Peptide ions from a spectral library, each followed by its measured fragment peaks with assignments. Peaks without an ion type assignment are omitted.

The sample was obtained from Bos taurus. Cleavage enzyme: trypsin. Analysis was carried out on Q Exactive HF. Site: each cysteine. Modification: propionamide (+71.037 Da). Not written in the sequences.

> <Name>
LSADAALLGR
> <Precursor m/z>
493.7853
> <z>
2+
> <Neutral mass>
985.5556
86.10: 100.0 = immonium L/I
143.12: 8.0 = internal LG-CO
159.08: 3.0 = internal SA
171.11: 3.3 = internal LG
173.13: 14.2 = a2
175.12: 6.1 = y1
183.11: 6.0 = b2-H2O
187.07: 2.0 = internal AD
199.18: 5.1 = internal LL-CO
201.12: 15.1 = b2
227.18: 2.6 = internal LL
232.14: 3.5 = y2
254.15: 3.2 = b3-H2O
274.10: 1.7 = internal SAD
345.14: 1.6 = internal SADA
345.22: 3.9 = y3
387.19: 2.2 = b4
458.31: 6.3 = y4
529.34: 8.8 = y5
600.38: 9.9 = y6
715.40: 7.7 = y7
786.44: 13.0 = y8
873.48: 7.7 = y9
ID confidence: 0.99

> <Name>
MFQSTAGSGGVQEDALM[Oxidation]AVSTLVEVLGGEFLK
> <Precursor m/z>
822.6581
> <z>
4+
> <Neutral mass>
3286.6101
229.12: 10.3 = internal VE
244.09: 6.1 = internal GGE
245.08: 4.6 = internal ED
251.12: 10.4 = a2
258.11: 5.8 = internal QE
260.20: 9.9 = y2
276.14: 7.0 = internal FQ
279.12: 6.6 = b2
318.15: 5.9 = internal M[Oxidation]AV
332.16: 5.1 = internal ALM[Oxidation]
373.14: 3.6 = internal QED
391.16: 7.7 = internal GGEF
407.17: 10.8 = b3
407.26: 10.0 = y3
577.25: 4.8 = b5-H2O
593.33: 18.7 = y5
648.28: 6.5 = b6-H2O
650.35: 100.0 = y6
666.30: 6.8 = b6
763.43: 47.8 = y7
792.34: 7.9 = b8-H2O
810.36: 5.7 = b8
862.50: 21.0 = y8
924.39: 10.8 = b10
991.54: 31.7 = y9
1023.47: 6.7 = b11
1090.62: 24.3 = y10
1151.54: 3.6 = b12
1203.71: 5.7 = y11
1391.78: 15.2 = y13
1466.63: 3.7 = b15
1490.83: 4.0 = y14
ID confidence: 0.99

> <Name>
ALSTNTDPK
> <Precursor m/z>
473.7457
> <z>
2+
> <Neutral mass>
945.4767
70.07: 25.1 = immonium P
84.08: 8.6 = immonium K-NH3
86.10: 57.1 = immonium L/I
87.06: 3.4 = immonium N
101.11: 3.7 = immonium K
129.10: 30.5 = y1-H2O
130.09: 11.7 = y1-NH3
147.11: 61.5 = y1
157.13: 100.0 = a2
171.08: 6.9 = internal ST-H2O
183.11: 3.1 = internal LS-H2O
185.13: 28.4 = b2
189.09: 5.7 = internal ST
199.07: 2.6 = internal TD-H2O
201.12: 21.1 = internal LS
213.09: 5.0 = internal DP
216.10: 3.1 = internal TN
217.08: 2.4 = internal TD
226.15: 7.3 = y2-H2O
244.17: 76.0 = y2
272.16: 3.0 = b3
331.13: 2.9 = internal NTD
460.24: 2.7 = y4
574.29: 3.8 = y5
675.33: 4.7 = y6
744.35: 3.0 = y7-H2O
762.36: 28.4 = y7
ID confidence: 0.99

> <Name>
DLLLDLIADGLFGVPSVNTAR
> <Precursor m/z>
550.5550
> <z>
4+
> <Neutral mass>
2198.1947
175.12: 24.5 = y1
185.09: 12.6 = internal PS
201.12: 100.0 = a2
205.10: 10.5 = internal FG
229.12: 52.0 = b2
246.16: 22.4 = y2
342.20: 40.4 = b3
372.70: 65.1 = y7++
375.20: 13.4 = internal GLFG
455.29: 12.6 = b4
461.24: 13.1 = y4
560.31: 13.1 = y5
570.31: 14.1 = b5
647.34: 23.7 = y6
683.40: 12.2 = b6
744.40: 92.5 = y7
900.48: 18.5 = y9
ID confidence: 0.99